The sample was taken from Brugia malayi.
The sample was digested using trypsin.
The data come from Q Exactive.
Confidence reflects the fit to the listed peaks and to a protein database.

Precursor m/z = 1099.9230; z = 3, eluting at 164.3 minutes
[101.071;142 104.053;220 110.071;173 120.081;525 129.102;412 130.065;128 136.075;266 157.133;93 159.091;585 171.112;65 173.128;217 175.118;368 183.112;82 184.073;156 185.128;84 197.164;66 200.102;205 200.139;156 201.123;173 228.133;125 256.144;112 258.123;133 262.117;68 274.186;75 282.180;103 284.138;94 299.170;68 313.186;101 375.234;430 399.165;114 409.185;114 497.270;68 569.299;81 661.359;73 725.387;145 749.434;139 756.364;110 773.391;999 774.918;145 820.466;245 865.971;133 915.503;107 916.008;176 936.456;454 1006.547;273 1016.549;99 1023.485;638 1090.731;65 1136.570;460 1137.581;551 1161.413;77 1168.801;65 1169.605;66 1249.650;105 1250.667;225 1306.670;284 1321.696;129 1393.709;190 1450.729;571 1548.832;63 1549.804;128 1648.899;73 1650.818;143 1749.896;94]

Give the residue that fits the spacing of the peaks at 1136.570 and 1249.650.
The spacing comes out at 113.080. That corresponds to leucine or isoleucine (L/I), residue mass 113.084.

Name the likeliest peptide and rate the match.
KLNFFVAWMIAQVVTVGSGILSYPWDTVR
Match probability: 99%

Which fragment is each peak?
m/z 101.071: imm Q
m/z 104.053: imm M
m/z 120.081: imm F
m/z 136.075: imm Y
m/z 157.133: IA-CO internal
m/z 159.091: imm W
m/z 171.112: VA internal
m/z 173.128: VT-CO internal
m/z 175.118: y1+
m/z 183.112: VT-H2O internal
m/z 185.128: IA internal
m/z 200.102: AQ internal
m/z 200.139: LN-CO internal
m/z 201.123: VT internal
m/z 228.133: LN internal
m/z 256.144: PW-CO internal
m/z 258.123: AW internal
m/z 262.117: NF internal
m/z 274.186: y2+
m/z 284.138: PW internal
m/z 299.170: AQV internal
m/z 313.186: IAQ internal
m/z 375.234: y3+
m/z 399.165: PWD internal
m/z 409.185: NFF internal
m/z 569.299: b9++
m/z 661.359: b11++
m/z 725.387: b12++
m/z 749.434: b6+
m/z 756.364: y6-NH3+
m/z 773.391: y6+
m/z 774.918: b13++
m/z 820.466: b7+
m/z 865.971: b15-H2O++
m/z 915.503: b16-H2O++
m/z 916.008: b16-NH3++
m/z 936.456: y7+
m/z 1006.547: b8+
m/z 1016.549: b19-NH3++
m/z 1023.485: y8+
m/z 1136.570: y9+
m/z 1137.581: b9+
m/z 1249.650: y10+
m/z 1250.667: b10+
m/z 1306.670: y11+
m/z 1321.696: b11+
m/z 1393.709: y12+
m/z 1450.729: y13+
m/z 1548.832: b13+
m/z 1549.804: y14+
m/z 1650.818: y15+
m/z 1749.896: y16+